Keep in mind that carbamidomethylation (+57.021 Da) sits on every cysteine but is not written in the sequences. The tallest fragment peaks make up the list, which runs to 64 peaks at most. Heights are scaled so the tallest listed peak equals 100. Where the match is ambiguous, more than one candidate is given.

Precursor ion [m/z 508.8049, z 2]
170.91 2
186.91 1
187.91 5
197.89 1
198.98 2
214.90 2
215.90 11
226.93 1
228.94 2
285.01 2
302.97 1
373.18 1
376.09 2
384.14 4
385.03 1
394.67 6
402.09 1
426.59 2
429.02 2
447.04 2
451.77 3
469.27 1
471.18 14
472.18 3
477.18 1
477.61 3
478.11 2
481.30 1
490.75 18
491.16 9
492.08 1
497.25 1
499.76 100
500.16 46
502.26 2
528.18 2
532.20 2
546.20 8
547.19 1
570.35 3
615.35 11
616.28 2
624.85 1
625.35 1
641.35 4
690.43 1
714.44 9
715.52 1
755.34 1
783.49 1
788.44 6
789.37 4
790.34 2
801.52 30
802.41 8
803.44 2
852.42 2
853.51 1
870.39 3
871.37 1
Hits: {"NTSVLELIK": "good, 90%"}
Modified residues: none
Molecular formula: C45H81N11O15
Error: +3.8 ppm
Explained intensity: 52%
Cleavages seen: 6 of 8
Residues the ladder does not order: E6-I8
Peak identities:
  187.91 a_2
  215.90 b_2
  384.14 b_4-H2O
  451.77 y_8^2
  499.76 parent-H2O^2
  502.26 y_4
  615.35 y_5
  714.44 y_6
  715.52 y_6 M+1
  801.52 y_7
  802.41 y_7 M+1
  870.39 b_8
  871.37 b_8 M+1

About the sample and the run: The biological material was derived from Rhizobium cf. leguminosarum. Sample details: material: whole cell lysate; treatment: sulfoquinovose. Cleavage enzyme: trypsin. Run on LTQ Orbitrap Elite, fragmented with CID. MS2 resolution: low (0.5 m/z tolerance).